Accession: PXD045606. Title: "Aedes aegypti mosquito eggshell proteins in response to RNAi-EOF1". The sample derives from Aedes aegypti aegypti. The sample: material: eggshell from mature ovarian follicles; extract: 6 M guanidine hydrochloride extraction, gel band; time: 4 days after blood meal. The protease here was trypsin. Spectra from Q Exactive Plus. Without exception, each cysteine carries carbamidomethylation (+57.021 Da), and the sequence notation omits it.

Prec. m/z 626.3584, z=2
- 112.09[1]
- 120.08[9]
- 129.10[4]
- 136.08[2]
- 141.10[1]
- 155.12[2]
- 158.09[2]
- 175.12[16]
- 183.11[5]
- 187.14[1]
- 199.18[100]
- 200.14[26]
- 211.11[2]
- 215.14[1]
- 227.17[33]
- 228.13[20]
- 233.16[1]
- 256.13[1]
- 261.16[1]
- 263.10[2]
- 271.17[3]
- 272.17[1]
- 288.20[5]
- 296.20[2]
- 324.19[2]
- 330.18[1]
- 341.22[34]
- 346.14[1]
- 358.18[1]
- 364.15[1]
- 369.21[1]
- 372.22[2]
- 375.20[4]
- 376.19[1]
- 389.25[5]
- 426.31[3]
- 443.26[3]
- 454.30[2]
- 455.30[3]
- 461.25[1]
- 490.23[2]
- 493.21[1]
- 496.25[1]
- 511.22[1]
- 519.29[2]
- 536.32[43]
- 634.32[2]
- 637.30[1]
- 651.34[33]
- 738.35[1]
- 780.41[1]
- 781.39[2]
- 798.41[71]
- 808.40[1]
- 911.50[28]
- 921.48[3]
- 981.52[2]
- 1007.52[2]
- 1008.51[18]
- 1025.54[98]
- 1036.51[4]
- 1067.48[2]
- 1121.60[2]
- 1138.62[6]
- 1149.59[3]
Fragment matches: y1 +R = 175.12 | y2 +L = 288.20 | y3 +T = 389.25 | y4 +F = 536.32 | y5 +D = 651.34 | y6 +F = 798.41 | y7 +L = 911.50 | y8 +N = 1025.54 | y9 +I = 1138.62 | b2 +LI = 227.17 | b3 +N = 341.22 | b4 +L = 454.30 | y1-17 = 158.09 | y2-17 = 271.17 | y3-17 = 372.22 | y4-17 = 519.29 | y5-17 = 634.32 | y6-18 = 780.41 | y6-17 = 781.39 | y8-18 = 1007.52 | y8-17 = 1008.51 | y9-17 = 1121.60 | b3-17 = 324.19 | a2 = 199.18 | a4 = 426.31 | internal TL-28 = 187.14 | internal IN-28 = 200.14 | internal TL = 215.14 | internal IN = 228.13 | internal LF-28 = 233.16 | internal LF = 261.16 | internal FD = 263.10 | internal DFT-18 = 346.14 | internal DFT = 364.15 | internal NLF = 375.20 | internal NLFD = 490.23 | internal FDFT = 511.22 | imm(R-17) = 112.09 | imm(F) = 120.08
Best candidate: LINLFDFTLR
Est. probability: 99%
PTMs: none; Molecular formula: C60H94N14O15; Measured neutral mass: 1250.702 Da